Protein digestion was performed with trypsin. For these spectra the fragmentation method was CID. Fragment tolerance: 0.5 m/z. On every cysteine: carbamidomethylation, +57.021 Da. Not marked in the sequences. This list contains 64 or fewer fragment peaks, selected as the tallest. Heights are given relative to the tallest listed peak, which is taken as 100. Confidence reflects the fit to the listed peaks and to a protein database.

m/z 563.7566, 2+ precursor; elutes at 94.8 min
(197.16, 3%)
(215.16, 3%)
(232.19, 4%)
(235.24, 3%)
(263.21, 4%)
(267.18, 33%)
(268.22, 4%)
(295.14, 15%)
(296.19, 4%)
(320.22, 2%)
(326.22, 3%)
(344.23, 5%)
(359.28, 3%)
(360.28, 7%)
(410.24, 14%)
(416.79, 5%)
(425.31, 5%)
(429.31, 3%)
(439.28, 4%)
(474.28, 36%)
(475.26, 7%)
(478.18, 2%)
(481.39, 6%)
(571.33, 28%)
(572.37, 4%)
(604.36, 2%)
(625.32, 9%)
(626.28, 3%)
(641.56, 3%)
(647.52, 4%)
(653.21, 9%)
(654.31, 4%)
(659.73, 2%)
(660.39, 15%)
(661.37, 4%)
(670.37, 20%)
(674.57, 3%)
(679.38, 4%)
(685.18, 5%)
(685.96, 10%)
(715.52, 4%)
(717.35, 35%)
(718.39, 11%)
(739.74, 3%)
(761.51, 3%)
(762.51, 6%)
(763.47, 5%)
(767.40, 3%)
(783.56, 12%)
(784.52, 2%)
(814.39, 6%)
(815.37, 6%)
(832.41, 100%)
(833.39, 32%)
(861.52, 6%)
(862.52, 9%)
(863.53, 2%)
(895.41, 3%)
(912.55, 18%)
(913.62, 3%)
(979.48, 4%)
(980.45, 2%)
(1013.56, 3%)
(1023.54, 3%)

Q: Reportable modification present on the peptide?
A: The answer is no.

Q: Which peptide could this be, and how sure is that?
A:
  FFDGWNQGR: almost certain, 99%

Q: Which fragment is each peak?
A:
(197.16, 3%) [none]
(215.16, 3%) [y2-NH3+]
(232.19, 4%) [y2+]
(235.24, 3%) [none]
(263.21, 4%) [none]
(267.18, 33%) [a2+]
(268.22, 4%) [none]
(295.14, 15%) [b2+]
(296.19, 4%) [none]
(320.22, 2%) [none]
(326.22, 3%) [none]
(344.23, 5%) [none]
(359.28, 3%) [none]
(360.28, 7%) [y3+]
(410.24, 14%) [b3+]
(416.79, 5%) [none]
(425.31, 5%) [none]
(429.31, 3%) [none]
(439.28, 4%) [a4+]
(474.28, 36%) [y4+]
(475.26, 7%) [y4+ iso1]
(478.18, 2%) [none]
(481.39, 6%) [none]
(571.33, 28%) [none]
(572.37, 4%) [none]
(604.36, 2%) [none]
(625.32, 9%) [a5+]
(626.28, 3%) [none]
(641.56, 3%) [none]
(647.52, 4%) [none]
(653.21, 9%) [b5+]
(654.31, 4%) [b5+ iso1]
(659.73, 2%) [none]
(660.39, 15%) [y5+]
(661.37, 4%) [y5+ iso1]
(670.37, 20%) [none]
(674.57, 3%) [none]
(679.38, 4%) [none]
(685.18, 5%) [none]
(685.96, 10%) [none]
(715.52, 4%) [none]
(717.35, 35%) [y6+]
(718.39, 11%) [y6+ iso1]
(739.74, 3%) [none]
(761.51, 3%) [none]
(762.51, 6%) [none]
(763.47, 5%) [none]
(767.40, 3%) [b6+]
(783.56, 12%) [none]
(784.52, 2%) [none]
(814.39, 6%) [y7-H2O+]
(815.37, 6%) [y7-NH3+]
(832.41, 100%) [y7+]
(833.39, 32%) [y7+ iso1]
(861.52, 6%) [none]
(862.52, 9%) [none]
(863.53, 2%) [none]
(895.41, 3%) [b7+]
(912.55, 18%) [none]
(913.62, 3%) [none]
(979.48, 4%) [y8+]
(980.45, 2%) [y8+ iso1]
(1013.56, 3%) [none]
(1023.54, 3%) [none]

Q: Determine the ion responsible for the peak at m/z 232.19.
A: The ion y2+ accounts for m/z 232.19: the last 2 residues (GR), charge 1+.

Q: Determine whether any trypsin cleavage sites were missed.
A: Zero.